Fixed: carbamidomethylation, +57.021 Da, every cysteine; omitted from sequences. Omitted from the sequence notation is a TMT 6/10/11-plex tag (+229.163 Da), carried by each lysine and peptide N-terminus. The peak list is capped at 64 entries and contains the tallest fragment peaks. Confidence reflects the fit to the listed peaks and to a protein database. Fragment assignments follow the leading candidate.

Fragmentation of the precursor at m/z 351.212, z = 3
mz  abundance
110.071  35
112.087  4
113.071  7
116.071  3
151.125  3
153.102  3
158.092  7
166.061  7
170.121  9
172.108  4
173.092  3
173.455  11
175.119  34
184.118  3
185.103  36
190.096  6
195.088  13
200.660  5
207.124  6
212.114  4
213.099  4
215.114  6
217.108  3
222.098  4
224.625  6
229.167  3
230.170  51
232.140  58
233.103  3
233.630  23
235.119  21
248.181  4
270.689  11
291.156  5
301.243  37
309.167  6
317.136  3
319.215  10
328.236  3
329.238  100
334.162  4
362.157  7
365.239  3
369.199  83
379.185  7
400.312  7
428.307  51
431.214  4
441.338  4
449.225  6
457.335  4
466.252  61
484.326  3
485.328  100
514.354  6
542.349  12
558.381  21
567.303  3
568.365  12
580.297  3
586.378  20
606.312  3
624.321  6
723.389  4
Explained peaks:
175.119  y1
232.140  y2
369.199  y3
185.103  y3++
466.252  y4
233.630  y4++
567.303  y5
624.321  y6
723.389  y7
329.238  b1
428.307  b2
485.328  b3
586.378  b4
158.092  y1-NH3
215.114  y2-NH3
449.225  y4-NH3
606.312  y6-H2O
568.365  b4-H2O
301.243  a1
400.312  a2
457.335  a3
558.381  a4
195.088  int(HG)
207.124  int(PH-CO)
235.119  int(PH)
110.071  immonium H
112.087  immonium R-NH3
230.170  whole tag
Best candidate: VVGTPHGR
Match probability: 99%
Modified residues: only the fixed ones; Bond coverage: 7 of 7; Protein match: Golgi-associated RAB2 interactor protein 4 (GARIN4, Q8IYT1); Protein positions: 541-548; Protein's organism: Homo sapiens; Measured neutral mass: 1050.614 Da

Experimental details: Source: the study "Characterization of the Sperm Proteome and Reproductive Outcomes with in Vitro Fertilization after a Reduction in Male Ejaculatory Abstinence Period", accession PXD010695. Source organism: Homo sapiens. Recorded for this sample: material: sperm from semen; clinical group: normal. Protease used: trypsin. The mass spectrometer used was Orbitrap Fusion, with HCD as the fragmentation method.